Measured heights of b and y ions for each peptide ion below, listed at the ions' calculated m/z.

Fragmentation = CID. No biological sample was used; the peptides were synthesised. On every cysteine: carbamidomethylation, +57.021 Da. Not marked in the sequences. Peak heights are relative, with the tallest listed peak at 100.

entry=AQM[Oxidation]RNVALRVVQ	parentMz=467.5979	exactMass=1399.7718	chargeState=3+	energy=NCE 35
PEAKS
200.103   11 (b2),
246.145   2 (y2),
251.161   1 (y4^2),
252.123   2 (b4^2),
307.703   4 (y5^2),
309.145   11 (b5^2),
343.221   8 (y6^2),
345.213   81 (y3),
347.138   1 (b3),
358.679   89 (b6^2),
392.756   6 (y7^2),
394.198   66 (b7^2),
449.777   36 (y8^2),
450.740   20 (b8^2),
501.314   20 (y4),
503.239   5 (b4),
527.828   8 (y9^2),
528.790   16 (b9^2),
578.324   24 (b10^2),
601.345   96 (y10^2),
614.398   100 (y5),
617.282   8 (b5),
627.859   2 (b11^2),
665.375   4 (y11^2),
685.436   91 (y6),
716.351   6 (b6),
784.504   4 (y7),
787.388   4 (b7)

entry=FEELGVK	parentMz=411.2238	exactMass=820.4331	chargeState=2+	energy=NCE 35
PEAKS
147.113   5 (y1),
246.181   1 (y2),
277.118   46 (b2),
303.203   10 (y3),
416.287   2 (y4),
519.245   3 (b4),
545.329   100 (y5),
576.266   1 (b5),
674.372   23 (y6),
675.335   9 (b6)

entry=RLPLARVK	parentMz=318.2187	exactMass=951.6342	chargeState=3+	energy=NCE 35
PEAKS
135.600   7 (b2^2),
147.113   14 (y1),
184.126   21 (b3^2),
201.645   2 (y3^2),
237.163   7 (y4^2),
240.668   4 (b4^2),
246.181   4 (y2),
270.192   100 (b2),
276.187   3 (b5^2),
293.705   4 (y5^2),
342.232   9 (y6^2),
354.237   55 (b6^2),
367.245   10 (b3),
398.774   3 (y7^2),
402.282   12 (y3),
403.772   55 (b7^2),
473.319   62 (y4),
480.329   13 (b4),
586.404   7 (y5)

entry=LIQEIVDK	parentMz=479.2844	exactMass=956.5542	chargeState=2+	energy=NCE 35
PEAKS
227.175   23 (b2),
262.140   6 (y2),
355.234   6 (b3),
361.208   5 (y3),
366.200   10 (y6^2),
422.742   3 (y7^2),
474.292   2 (y4),
597.361   3 (b5),
603.335   16 (y5),
696.429   4 (b6),
731.393   100 (y6),
811.456   2 (b7),
844.477   3 (y7)